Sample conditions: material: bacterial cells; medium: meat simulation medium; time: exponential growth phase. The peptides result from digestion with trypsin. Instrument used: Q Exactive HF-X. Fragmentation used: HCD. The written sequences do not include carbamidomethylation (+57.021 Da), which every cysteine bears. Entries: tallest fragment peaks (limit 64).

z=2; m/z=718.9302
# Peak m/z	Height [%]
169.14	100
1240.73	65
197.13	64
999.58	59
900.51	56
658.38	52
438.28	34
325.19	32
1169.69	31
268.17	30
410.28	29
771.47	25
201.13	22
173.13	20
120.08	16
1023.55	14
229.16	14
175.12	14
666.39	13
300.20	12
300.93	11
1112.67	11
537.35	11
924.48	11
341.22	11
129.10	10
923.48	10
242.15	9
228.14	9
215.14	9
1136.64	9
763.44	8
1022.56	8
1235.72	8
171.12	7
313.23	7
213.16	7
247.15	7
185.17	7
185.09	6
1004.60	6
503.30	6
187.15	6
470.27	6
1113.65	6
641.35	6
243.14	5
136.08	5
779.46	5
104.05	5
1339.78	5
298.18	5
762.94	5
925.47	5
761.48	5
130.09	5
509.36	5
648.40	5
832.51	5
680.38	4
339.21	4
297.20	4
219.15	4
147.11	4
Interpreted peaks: y1 +R (175.12), y5 (658.38), y6 +I (771.47), y7 +E (900.51), y8 +V (999.58), y9 +L (1112.67), y10 +G (1169.69), y11 +A (1240.73), y12 +V (1339.78), b2 +PV (197.13), b3 +A (268.17), b4 +G (325.19), b5 +L (438.28), b6 +V (537.35), b7 +E (666.39), y5-NH3 (641.35), a2 (169.14), a4 (297.20), a5 (410.28), a6 (509.36), internal VA (171.12), internal LV-CO (185.17), internal LV (213.16), internal EI-CO (215.14), internal VAG (228.14), internal AGL (242.15), internal EI (243.14), internal VAGL (341.22)
Possible identities:
1. PVAGLVEIPCIIR (99%)
Modifications: only the fixed ones
Formula: C65H113N17O17S
Error: +16.5 ppm
Share of listed intensity explained: 71%
Bonds covered: 9 of 12
Taxon: Brochothrix thermosphacta
Observed mass: 1435.846 Da
Termini: one end was not made by the enzyme
Order not shown by the fragments: P9-I12